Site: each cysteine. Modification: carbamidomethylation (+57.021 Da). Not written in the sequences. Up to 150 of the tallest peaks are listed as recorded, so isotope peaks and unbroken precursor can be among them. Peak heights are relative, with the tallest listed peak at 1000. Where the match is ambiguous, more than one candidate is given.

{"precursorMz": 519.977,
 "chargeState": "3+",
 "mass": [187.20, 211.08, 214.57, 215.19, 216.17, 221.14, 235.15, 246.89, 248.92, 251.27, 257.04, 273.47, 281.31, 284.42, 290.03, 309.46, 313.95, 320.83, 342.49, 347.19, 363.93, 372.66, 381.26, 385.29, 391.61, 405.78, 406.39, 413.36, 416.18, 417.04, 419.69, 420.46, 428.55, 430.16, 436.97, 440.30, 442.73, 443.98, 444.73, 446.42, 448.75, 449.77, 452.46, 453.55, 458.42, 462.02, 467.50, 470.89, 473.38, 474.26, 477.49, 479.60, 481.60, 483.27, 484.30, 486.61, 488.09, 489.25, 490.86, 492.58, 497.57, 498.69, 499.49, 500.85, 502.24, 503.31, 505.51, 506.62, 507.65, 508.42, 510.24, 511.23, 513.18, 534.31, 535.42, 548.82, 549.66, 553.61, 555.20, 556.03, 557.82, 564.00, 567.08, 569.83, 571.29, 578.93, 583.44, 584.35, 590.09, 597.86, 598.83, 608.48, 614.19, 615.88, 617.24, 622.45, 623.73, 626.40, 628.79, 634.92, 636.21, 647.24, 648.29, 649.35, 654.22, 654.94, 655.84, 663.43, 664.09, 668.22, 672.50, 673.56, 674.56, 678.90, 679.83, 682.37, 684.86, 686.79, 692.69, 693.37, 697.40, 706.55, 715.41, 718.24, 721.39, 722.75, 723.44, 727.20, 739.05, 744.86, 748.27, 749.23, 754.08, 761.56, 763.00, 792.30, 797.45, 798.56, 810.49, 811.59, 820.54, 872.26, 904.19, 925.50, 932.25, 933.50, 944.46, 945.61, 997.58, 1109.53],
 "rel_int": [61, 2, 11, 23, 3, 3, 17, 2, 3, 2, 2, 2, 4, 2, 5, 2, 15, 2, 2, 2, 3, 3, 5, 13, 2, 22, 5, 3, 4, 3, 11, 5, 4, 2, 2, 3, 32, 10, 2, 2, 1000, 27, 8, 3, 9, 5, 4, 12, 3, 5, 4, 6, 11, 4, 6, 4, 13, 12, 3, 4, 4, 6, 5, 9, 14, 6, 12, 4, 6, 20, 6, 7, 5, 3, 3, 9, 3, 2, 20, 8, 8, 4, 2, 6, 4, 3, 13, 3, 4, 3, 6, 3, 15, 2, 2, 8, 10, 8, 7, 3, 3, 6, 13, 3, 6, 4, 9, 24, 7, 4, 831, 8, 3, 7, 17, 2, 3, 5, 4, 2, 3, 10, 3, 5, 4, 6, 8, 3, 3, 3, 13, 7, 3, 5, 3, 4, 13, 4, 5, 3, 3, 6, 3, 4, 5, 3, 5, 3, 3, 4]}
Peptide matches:
1. TIPHLADAIHAAVTK | 0.90
Modifications: none; Formula: C70H116N20O20; Calculated mass: 1556.8675 Da; Share of listed intensity explained: 71%; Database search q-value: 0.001; Neutral mass: 1556.909 Da
Peaks accounted for: 187.20: a2+, 215.19: b2+, 405.78: y8++, 442.73: y13-H2O+++, 448.75: y13+++, 555.20: y11++, 663.43: y13-H2O++, 672.50: y13++

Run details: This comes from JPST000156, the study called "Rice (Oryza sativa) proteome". The sample comes from Oryza sativa. Sample details: material: undifferentiated cultured cells; extract: tryptic digest; fraction: SCX fraction 5. The enzyme used for digestion was trypsin. The mass spectrometer was LTQ Orbitrap. Fragment m/z values are accurate only to about 0.5.